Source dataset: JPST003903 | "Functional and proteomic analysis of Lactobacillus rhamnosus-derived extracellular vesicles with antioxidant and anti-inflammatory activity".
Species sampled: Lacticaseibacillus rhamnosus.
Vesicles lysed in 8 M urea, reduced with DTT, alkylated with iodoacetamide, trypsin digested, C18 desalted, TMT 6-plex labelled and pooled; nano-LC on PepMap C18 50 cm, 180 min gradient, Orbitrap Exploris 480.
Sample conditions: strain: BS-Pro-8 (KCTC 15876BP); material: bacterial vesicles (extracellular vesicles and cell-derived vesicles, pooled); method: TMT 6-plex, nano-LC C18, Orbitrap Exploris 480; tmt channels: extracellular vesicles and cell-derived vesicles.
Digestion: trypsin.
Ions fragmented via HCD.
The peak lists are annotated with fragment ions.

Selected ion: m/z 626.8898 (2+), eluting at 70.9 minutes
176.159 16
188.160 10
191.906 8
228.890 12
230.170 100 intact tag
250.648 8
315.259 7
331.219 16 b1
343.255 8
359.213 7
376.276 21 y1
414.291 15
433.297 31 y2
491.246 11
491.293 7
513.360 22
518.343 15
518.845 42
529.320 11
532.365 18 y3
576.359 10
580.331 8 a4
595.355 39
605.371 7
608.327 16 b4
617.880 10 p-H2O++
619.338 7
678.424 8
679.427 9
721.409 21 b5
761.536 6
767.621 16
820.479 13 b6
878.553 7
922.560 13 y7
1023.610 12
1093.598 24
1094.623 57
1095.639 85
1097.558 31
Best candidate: [TMT6plex]-TGGYIVGK[TMT6plex]
Chance of being right: 99%
Also possible: n/a
Modified residues: a TMT 6/10/11-plex tag on the N-terminus and a TMT 6/10/11-plex tag on K8
Monoisotopic mass: 1251.7593 Da
Precursor error: +4.6 ppm
Cleavages seen: 5 of 7
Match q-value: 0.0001
Neutral mass: 1251.765 Da